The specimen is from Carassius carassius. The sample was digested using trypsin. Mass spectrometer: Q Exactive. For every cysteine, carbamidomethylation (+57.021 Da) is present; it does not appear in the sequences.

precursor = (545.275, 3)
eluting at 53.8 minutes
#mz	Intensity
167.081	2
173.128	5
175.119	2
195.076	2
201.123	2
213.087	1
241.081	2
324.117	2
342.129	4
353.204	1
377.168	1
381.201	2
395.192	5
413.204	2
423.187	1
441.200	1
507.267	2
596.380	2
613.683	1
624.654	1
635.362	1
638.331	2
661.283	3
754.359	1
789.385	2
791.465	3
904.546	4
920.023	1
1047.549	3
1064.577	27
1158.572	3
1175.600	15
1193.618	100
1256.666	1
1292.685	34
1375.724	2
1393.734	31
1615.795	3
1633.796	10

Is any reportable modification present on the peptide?
Affirmative: cyclisation to pyroglutamate on the N-terminus.

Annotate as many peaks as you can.
1193.618 (y9), 1292.685 (y10), 1393.734 (y11), 1064.577 (y8), 1175.600 (y9-H2O), 173.128 (internal TV-CO), 904.546 (y7), 342.129 (b3), 1047.549 (y8-NH3), 791.465 (y6), 413.204 (a4), 507.267 (y4), 638.331 (y10-NH3++), 241.081 (b2), 175.119 (y1), 324.117 (b3-H2O), 1375.724 (y11-H2O), 201.123 (internal TV), 635.362 (y5), 213.087 (a2), 423.187 (b4-H2O), 441.200 (b4)

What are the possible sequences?
(-17.03)-QETVECLRKFNAR - firm, 99%

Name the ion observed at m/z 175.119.
m/z 175.119 represents y1, namely the last residue (R), charge 1+.

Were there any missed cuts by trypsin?
The count is 2, after R8 and K9.